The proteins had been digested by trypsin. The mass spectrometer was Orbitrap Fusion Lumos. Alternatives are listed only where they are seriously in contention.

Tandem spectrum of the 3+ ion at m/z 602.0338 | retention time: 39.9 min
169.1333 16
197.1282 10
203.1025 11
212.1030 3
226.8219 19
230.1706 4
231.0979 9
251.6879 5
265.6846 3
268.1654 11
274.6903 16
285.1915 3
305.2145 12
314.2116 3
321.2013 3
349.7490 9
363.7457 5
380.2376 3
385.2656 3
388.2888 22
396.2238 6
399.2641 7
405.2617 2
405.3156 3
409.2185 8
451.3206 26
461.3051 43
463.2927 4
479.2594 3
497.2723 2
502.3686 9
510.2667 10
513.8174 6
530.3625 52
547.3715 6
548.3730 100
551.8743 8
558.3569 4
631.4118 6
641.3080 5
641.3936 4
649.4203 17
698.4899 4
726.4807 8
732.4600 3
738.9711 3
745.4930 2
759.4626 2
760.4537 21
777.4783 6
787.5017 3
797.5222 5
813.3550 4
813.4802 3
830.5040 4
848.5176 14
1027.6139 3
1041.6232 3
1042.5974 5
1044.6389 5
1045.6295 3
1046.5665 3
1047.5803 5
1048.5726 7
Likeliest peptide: TEPK(+304.21)PVAQTPK(+304.21) (confidence 0.99)
Error: +2.5 ppm
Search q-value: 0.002
Order taken from the database: T1-E2, P5-V6
Peak assignments:
169.1333 16 internal-PV-CO
197.1282 10 internal-PV
203.1025 11 a2+
212.1030 3 n/a
226.8219 19 n/a
230.1706 4 n/a
231.0979 9 b2+
251.6879 5 n/a
265.6846 3 n/a
268.1654 11 internal-PVA
274.6903 16 y2++
285.1915 3 n/a
305.2145 12 tag ion
314.2116 3 n/a
321.2013 3 n/a
349.7490 9 n/a
363.7457 5 n/a
380.2376 3 y4-H2O++
385.2656 3 n/a
388.2888 22 n/a
396.2238 6 internal-PVAQ
399.2641 7 n/a
405.2617 2 n/a
405.3156 3 n/a
409.2185 8 n/a
451.3206 26 y1+
461.3051 43 n/a
463.2927 4 n/a
479.2594 3 n/a
497.2723 2 internal-PVAQT
502.3686 9 n/a
510.2667 10 n/a
513.8174 6 y7-H2O++
530.3625 52 y2-H2O+
547.3715 6 n/a
548.3730 100 y2+
551.8743 8 n/a
558.3569 4 n/a
631.4118 6 y3-H2O+
641.3080 5 n/a
641.3936 4 n/a
649.4203 17 y3+
698.4899 4 n/a
726.4807 8 internal-PK(+304.21)PV
732.4600 3 a4+
738.9711 3 y8++
745.4930 2 n/a
759.4626 2 y4-H2O+
760.4537 21 b4+
777.4783 6 y4+
787.5017 3 y9++
797.5222 5 internal-PK(+304.21)PVA
813.3550 4 n/a
813.4802 3 n/a
830.5040 4 y5-H2O+
848.5176 14 y5+
1027.6139 3 b7+
1041.6232 3 n/a
1042.5974 5 n/a
1044.6389 5 y7+
1045.6295 3 n/a
1046.5665 3 n/a
1047.5803 5 n/a
1048.5726 7 n/a